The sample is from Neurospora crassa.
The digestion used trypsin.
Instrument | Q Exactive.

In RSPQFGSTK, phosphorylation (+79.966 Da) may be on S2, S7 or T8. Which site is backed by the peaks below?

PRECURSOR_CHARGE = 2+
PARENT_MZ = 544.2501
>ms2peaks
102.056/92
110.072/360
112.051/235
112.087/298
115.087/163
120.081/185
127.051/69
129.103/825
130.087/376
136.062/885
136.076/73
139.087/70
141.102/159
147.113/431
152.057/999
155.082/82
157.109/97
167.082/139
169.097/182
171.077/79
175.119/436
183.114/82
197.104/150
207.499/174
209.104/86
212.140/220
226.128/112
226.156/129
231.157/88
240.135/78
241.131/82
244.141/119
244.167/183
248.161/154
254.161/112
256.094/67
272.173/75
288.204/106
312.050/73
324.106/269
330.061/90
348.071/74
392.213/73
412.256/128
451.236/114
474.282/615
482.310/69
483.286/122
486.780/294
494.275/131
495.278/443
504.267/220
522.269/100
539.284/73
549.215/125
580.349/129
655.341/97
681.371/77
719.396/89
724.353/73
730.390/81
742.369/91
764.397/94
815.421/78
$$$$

The site turns out to be S2: RS[Phospho]PQFGSTK. Ion evidence (b2 at 324.106, b4 at 549.215 and y7 at 764.397) fits S2, not S7. S2 accounts for y2 at 248.161, b2 at 324.106 and b4 at 549.215, which T8 cannot do.

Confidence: high, 99%
Marked peaks: 129.103 (y1-H2O); 147.113 (y1); 130.087 (y1-NH3); 112.087 (imm. R-NH3); 324.106 (b2); 120.081 (imm. F); 248.161 (y2); 549.215 (b4); 451.236 (b4-H3PO4); 226.128 (b2-H3PO4); 655.341 (b6-H3PO4); 764.397 (y7); 742.369 (b7-H3PO4); 539.284 (y5); 392.213 (y4)